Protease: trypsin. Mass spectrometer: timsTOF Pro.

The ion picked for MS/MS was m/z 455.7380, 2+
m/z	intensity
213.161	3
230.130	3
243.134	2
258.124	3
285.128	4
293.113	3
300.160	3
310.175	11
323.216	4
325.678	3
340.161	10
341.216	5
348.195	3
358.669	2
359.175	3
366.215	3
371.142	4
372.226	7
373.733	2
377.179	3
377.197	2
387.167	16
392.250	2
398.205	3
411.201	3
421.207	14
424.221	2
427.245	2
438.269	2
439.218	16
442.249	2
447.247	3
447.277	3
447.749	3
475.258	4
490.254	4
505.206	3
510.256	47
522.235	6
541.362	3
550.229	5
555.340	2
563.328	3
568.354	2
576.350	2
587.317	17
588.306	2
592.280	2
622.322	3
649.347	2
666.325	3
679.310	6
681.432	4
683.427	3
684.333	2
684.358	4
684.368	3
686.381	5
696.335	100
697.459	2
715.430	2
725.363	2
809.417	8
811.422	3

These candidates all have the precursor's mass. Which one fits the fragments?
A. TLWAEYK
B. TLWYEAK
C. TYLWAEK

Answer: A

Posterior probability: 99%
Matched peaks: y5 (696.335), y4 (510.256), y3 (439.218), WAE internal (387.167), y3-H2O (421.207), y2 (310.175), y5-NH3^2+ (340.161), y6 (809.417), y5-NH3 (679.310), WAEY internal (550.229), EY internal (293.113), WA-CO internal (230.130), WA internal (258.124)